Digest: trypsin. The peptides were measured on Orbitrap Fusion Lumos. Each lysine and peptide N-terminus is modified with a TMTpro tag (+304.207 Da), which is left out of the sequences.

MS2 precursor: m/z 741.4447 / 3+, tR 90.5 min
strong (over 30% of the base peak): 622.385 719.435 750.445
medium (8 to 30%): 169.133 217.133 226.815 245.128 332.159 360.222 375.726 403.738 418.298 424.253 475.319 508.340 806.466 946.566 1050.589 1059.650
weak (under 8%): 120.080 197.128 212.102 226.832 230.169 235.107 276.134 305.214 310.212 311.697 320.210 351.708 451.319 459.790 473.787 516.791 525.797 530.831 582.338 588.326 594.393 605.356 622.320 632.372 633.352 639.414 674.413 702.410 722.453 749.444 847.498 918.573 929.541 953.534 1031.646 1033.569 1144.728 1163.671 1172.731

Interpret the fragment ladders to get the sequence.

Precursor at m/z 741.4447 and 3+, hence neutral mass 2221.312 Da.

The y ladder begins at 19.018 (water plus a proton) and is read from the C-terminus:
y1 451.319: +432.301 = K(+304.21)
y2 508.340: +57.021 = G
y4 719.435: +211.095 = a gap that fits N + P (order open)
y5 806.466: +87.031 = S
y6 953.534: +147.068 = F
y7 1050.589: +97.055 = P
y8 1163.671: +113.082 = L/I
From: last y ion; to: whole peptide (MH+); difference: 1058.65 = a gap (residues unknown)

b series, N-terminal residue first, counted from a proton (1.007):
b1 418.298: +417.291 = L/I with the terminal +304.21
b2 475.319: +57.021 = G
b3 622.385: +147.066 = F
b4 750.445: +128.060 = Q
b5 847.498: +97.053 = P
b6 946.566: +99.068 = V
b7 1059.650: +113.084 = L/I
b8 1172.731: +113.081 = L/I

Result: LGFQPVLLPFS(211.095 Da)GK, incomplete where a mass is shown. Leu and Ile weigh the same, so both are written L.

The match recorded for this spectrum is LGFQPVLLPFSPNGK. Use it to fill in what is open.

PN accounts for the 211.095 gap (calc. 211.096).
Calculated mass 2221.312 Da; observed 2221.312 Da.

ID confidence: 99%
Peak annotations: 750.445 = b4 | 719.435 = y4 | 622.385 = b3 | 1050.589 = y7 | 946.566 = b6 | 806.466 = y5 | 169.133 = internal PV-CO | 508.340 = y2 | 475.319 = b2 | 1059.650 = b7 | 332.159 = internal PFS | 360.222 = y4^2 | 217.133 = internal PF-CO | 418.298 = b1 | 245.128 = internal PF | 403.738 = y5^2 | 525.797 = y7^2 | 310.212 = internal PVL | 451.319 = y1 | 197.128 = internal PV | 1172.731 = b8 | 311.697 = y3^2 | 351.708 = y4-NH3^2 | 120.080 = F immonium | 722.453 = a4 | 953.534 = y6 | 305.214 = cleaved tag | 918.573 = a6 | 594.393 = a3 | 702.410 = y4-NH3 | 605.356 = y3-NH3 | 582.338 = y8^2 | 1033.569 = y7-NH3 | 847.498 = b5 | 276.134 = internal FQ | 212.102 = internal PN | 235.107 = internal FS | 516.791 = y7-H2O^2 | 929.541 = b6-NH3 | 1163.671 = y8